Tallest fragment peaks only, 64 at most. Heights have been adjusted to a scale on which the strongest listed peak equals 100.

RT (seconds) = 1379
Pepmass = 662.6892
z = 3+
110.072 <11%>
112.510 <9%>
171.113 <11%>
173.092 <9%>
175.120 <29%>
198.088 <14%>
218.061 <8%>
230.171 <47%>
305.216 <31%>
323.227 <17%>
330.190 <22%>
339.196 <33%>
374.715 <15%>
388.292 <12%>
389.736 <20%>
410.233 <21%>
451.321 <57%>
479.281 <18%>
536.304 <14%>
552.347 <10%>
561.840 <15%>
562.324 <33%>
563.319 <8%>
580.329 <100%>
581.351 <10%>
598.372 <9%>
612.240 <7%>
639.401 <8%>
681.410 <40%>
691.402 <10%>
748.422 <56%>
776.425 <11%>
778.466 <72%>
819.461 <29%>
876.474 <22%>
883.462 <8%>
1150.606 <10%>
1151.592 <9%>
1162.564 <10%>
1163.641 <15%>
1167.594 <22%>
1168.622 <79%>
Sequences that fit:
* (tmtpro)-SSTPAAGC(cam)ATPTEK(tmtpro) (confidence 99%)
Modifications: a TMTpro tag on the N-terminus, carbamidomethylation on C8 and a TMTpro tag on K14 | Chemical formula: C71[13C]14H142N18[15N]4O29S | Calculated mass: 1985.0385 Da | Precursor mass error: +3.7 ppm | Matched intensity: 52% | Backbone bonds with an ion: 8 of 13 | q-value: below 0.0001 | Protein match: Glucocorticoid receptor (Nr3c1, P06537) | Position in protein: 159-172 | Species: Mus musculus | Order taken from the database: S1-S2, P4-A5, C8-T10, T12-E13
Identified fragments: 173.092 internal-AT, 218.061 internal-GC(cam), 305.216 tag ion, 389.736 y_4++, 451.321 y_1, 479.281 b_2, 562.324 b_3-H2O, 580.329 b_3, 681.410 y_3, 748.422 b_5, 778.466 y_4, 819.461 b_6, 876.474 b_7, 1167.594 y_8

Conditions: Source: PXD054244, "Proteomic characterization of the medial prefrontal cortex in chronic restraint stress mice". Sample from Mus musculus. Sample details: material: medial prefrontal cortex. The enzyme used for digestion was trypsin. Source instrument: Orbitrap Fusion Lumos.